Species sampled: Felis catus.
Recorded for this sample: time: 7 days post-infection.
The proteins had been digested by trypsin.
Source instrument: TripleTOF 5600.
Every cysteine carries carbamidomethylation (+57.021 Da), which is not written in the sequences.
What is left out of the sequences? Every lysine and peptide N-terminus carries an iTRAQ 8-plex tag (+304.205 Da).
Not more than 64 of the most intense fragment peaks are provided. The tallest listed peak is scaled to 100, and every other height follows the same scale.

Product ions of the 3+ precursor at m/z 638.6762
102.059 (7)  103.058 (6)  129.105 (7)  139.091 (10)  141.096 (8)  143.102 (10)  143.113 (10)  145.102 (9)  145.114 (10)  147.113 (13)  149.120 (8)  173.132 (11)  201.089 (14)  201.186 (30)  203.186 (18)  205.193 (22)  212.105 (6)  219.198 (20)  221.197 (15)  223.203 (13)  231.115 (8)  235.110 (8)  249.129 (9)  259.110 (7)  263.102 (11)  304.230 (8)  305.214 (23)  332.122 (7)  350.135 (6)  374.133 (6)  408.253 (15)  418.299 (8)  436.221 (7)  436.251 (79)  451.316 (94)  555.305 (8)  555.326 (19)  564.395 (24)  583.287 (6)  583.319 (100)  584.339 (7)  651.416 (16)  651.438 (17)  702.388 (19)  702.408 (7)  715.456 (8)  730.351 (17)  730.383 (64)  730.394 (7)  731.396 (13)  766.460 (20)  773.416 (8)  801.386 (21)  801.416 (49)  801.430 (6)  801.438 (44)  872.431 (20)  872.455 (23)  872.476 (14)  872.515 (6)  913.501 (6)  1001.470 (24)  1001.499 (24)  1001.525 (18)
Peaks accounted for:
451.32  y1
564.40  y2
651.44  y3
766.46  y4
436.25  b1
583.32  b2
730.39  b3
801.43  b4
872.46  b5
1001.50  b6
731.40  y10-17(2+)
408.25  a1
555.33  a2
702.39  a3
332.12  int(FDS-18)
350.14  int(FDS)
305.21  intact tag
Likeliest peptide: MFFAAEFDSLK, probability 0.99
Elemental formula: C76[13C]14H136N18[15N]2O23S; Monoisotopic mass: 1913.0218 Da; Precursor error: -7.9 ppm; Source protein: Collagen alpha-4(VI) chain-like (COL6A3, A0ABI7ZRI3); Organism: Felis catus; Precursor neutral mass: 1913.007 Da; Residues the ladder does not order: none